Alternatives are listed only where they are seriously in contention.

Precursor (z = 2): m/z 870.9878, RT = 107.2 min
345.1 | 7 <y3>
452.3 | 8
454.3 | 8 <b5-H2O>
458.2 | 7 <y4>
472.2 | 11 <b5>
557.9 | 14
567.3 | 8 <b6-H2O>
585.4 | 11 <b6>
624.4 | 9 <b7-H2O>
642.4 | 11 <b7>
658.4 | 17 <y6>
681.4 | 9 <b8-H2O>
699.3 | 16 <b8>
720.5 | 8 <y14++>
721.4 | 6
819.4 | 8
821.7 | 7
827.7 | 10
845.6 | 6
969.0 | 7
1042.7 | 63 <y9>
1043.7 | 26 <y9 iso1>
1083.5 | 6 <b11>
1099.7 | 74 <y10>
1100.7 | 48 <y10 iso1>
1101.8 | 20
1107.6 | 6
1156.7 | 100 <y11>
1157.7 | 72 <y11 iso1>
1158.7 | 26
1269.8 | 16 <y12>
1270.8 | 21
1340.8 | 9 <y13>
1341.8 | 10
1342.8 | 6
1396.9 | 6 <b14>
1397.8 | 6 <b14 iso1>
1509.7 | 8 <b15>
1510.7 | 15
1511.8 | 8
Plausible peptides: {"DSVVALGGPTWTVLLGR": "99%"}
PTMs: none
Molecular formula: C79H129N21O23
Theoretical neutral mass: 1739.9570 Da
Mass error: +2.3 ppm
Explained intensity: 76%
Bond coverage: 10 of 16
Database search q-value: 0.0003
Order not fixed by the main ion series: D1-V3, P9-W11, T12-V13, G16-R17

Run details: The study covers Triticum aestivum and [Pennisetum] glaucum subsp. monodii. Experimental condition: extract: total protein, SDS-PAGE pre-fractionated, in-gel tryptic digest. Proteins were digested with trypsin. Precursors were fragmented using CID; instrument: LTQ Orbitrap Elite. Low-resolution MS/MS; allow 0.5 m/z on fragment masses.